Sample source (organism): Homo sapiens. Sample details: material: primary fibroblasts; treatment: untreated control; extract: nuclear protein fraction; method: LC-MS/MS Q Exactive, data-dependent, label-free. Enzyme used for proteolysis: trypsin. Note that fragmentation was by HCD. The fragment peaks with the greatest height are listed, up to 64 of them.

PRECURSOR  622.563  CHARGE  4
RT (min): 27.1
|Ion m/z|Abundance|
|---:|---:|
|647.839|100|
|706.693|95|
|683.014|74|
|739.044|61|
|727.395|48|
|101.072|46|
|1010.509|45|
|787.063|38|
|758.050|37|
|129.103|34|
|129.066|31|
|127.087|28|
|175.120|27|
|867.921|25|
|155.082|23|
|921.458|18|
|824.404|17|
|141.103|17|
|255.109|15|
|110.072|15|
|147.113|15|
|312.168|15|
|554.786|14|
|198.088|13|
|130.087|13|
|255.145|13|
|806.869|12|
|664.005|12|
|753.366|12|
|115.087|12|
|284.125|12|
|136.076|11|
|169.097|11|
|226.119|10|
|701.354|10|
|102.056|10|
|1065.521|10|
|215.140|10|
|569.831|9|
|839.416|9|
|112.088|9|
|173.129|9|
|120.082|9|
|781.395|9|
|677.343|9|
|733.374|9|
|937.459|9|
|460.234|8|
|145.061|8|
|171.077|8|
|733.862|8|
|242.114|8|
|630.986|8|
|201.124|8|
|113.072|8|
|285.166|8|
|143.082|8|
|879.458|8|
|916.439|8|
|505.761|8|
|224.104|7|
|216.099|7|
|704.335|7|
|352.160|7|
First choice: GASGPAGVRGPNGDAGRPGEPGLMGPR
Match confidence: 0.99
Monoisotopic mass: 2486.2197 Da; Backbone bonds with an ion: 15 of 26
Fragment ions:
y1 175.120
y4 460.234
y7 727.395
y10 1010.509
y10++ 505.761
y13++ 647.839
y15++ 733.862
y17++ 839.416
y18++ 867.921
y19+++ 630.986
y20+++ 664.005
y21+++ 683.014
y22+++ 706.693
y23+++ 739.044
y24+++ 758.050
y25+++ 787.063
b2 129.066
b3 216.099
y2-NH3 255.145
y3-NH3 312.168
y19-NH3++ 937.459
b3-H2O 198.088
b4-H2O 255.109
b5-H2O 352.160
a2 101.072
int. GP-CO 127.087
int. PA-CO 141.103
int. SG 145.061
int. GP 155.082
int. PA 169.097
int. SGP-H2O 224.104
int. GPA 226.119
int. SGP 242.114
int. PGE 284.125
int. AGR 285.166
E immonium 102.056
R-NH3 immonium 112.088